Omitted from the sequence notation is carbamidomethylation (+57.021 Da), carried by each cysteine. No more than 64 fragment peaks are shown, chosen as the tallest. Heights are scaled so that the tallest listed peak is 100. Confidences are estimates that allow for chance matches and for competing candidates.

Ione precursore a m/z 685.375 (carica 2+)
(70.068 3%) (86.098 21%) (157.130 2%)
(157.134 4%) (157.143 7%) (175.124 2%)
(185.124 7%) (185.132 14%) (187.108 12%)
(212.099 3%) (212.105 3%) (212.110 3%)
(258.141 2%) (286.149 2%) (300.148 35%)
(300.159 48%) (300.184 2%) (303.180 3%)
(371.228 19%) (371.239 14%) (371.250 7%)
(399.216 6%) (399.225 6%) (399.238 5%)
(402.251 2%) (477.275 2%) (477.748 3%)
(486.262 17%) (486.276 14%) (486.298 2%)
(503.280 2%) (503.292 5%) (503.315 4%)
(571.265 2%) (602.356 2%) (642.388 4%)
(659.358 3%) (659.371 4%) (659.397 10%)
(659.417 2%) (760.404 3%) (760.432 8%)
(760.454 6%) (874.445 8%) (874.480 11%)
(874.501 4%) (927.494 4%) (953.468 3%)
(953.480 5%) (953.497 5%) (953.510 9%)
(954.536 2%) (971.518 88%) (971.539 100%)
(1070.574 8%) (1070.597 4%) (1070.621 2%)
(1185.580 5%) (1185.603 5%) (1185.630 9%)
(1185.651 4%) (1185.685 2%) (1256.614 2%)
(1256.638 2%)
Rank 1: IADVPNTGVTVQR
Confidence: 99%
PTMs: none | Formula: C58H100N18O20 | Calculated monoisotopic mass: 1368.7361 Da | Cleavages seen: 11 of 12 | Precursor neutral mass: 1368.735 Da | Residues whose order the peaks leave open: Q12-R13
Ion assignments:
P immonium: 70.068
L/I immonium: 86.098
a2: 157.134
b2: 185.132
int(PN): 212.105
y2-NH3: 286.149
b3: 300.159
y2: 303.180
a4: 371.228
b4: 399.225
y3: 402.251
y9-NH3^2: 477.748
y9^2: 486.262
y4: 503.292
y5: 602.356
y6: 659.371
y7: 760.432
y8: 874.480
y9-H2O: 953.510
y9: 971.518
y10: 1070.597
y11: 1185.630
y12: 1256.638

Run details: Organism: Streptomyces globisporus. Sample details: material: mycelium; setting: rhizosphere isolate of wild medicinal plants; medium: ISP-4 broth; time: 3 days growth; extract: intracellular proteins, tryptic digest. Proteins were digested with trypsin. The spectra were recorded on TripleTOF 5600.